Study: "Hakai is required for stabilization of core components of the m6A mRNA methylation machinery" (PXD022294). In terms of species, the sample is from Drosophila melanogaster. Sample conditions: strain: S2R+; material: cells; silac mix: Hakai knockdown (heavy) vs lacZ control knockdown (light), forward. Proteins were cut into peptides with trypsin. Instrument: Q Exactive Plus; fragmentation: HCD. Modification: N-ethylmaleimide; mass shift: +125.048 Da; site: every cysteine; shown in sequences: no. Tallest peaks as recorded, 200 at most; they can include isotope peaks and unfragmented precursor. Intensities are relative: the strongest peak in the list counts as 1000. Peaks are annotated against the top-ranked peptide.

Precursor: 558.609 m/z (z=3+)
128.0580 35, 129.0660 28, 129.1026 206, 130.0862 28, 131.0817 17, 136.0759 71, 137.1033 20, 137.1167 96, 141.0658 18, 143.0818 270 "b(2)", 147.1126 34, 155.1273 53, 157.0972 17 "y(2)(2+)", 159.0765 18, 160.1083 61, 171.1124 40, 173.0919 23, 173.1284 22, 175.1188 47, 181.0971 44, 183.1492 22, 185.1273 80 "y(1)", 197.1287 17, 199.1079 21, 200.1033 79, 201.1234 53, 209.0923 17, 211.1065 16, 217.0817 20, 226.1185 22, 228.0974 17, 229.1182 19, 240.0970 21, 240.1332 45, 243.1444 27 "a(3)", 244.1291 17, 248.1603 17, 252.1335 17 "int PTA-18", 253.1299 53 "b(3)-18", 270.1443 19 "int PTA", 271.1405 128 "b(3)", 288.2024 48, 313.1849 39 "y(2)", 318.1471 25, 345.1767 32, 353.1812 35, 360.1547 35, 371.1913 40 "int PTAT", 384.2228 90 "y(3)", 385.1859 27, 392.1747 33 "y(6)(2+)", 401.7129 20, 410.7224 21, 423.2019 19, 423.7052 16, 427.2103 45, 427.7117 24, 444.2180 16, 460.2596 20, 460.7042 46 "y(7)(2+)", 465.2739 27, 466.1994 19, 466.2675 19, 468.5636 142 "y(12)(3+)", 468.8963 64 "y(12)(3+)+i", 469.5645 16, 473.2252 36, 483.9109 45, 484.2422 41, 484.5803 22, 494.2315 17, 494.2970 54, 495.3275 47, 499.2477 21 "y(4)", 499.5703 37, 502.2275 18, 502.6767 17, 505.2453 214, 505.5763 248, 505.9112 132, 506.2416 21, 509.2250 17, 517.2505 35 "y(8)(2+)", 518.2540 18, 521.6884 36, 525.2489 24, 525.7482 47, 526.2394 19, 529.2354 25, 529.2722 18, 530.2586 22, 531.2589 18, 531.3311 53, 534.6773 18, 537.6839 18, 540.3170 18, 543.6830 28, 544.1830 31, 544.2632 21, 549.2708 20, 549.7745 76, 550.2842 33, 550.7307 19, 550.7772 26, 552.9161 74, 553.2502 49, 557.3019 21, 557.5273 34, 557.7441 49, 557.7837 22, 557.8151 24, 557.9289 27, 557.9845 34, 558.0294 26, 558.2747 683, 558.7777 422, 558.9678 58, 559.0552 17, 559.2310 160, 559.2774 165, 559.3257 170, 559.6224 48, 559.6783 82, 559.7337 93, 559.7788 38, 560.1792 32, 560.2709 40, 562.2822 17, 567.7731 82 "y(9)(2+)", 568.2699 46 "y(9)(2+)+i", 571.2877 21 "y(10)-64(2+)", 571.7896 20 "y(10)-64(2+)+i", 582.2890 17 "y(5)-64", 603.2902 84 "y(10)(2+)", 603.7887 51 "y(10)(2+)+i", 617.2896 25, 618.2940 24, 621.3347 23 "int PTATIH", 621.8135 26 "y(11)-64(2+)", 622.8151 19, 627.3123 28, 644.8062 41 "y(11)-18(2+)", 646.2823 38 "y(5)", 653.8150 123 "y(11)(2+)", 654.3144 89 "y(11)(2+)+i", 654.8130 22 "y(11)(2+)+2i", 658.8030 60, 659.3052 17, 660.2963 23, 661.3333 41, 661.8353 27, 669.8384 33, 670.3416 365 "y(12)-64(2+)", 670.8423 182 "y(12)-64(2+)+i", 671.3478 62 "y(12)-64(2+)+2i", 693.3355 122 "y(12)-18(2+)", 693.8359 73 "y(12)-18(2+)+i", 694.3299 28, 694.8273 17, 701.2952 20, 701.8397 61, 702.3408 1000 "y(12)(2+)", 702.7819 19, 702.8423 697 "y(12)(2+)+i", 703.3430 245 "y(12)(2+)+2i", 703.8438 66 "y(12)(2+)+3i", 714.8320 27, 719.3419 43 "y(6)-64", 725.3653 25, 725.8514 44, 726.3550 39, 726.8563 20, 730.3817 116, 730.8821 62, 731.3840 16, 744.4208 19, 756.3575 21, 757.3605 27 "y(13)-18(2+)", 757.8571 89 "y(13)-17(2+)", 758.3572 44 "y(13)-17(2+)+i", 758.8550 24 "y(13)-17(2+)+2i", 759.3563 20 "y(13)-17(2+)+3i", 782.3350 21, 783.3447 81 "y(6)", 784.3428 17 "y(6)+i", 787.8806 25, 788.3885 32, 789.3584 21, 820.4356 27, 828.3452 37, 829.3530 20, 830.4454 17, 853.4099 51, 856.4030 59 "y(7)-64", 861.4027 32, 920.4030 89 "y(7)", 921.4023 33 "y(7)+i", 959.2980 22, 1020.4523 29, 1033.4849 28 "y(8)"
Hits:
1. AAQPTATIHHM(ox)DAQR(+10) - 99%
Share of listed intensity explained: 43%
Backbone bonds with an ion: 13 of 14
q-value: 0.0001
Protein: HLH106 (SREBP, Q24146)
Location: 132-146
Neutral mass: 1672.805 Da
Order not fixed by the main ion series: none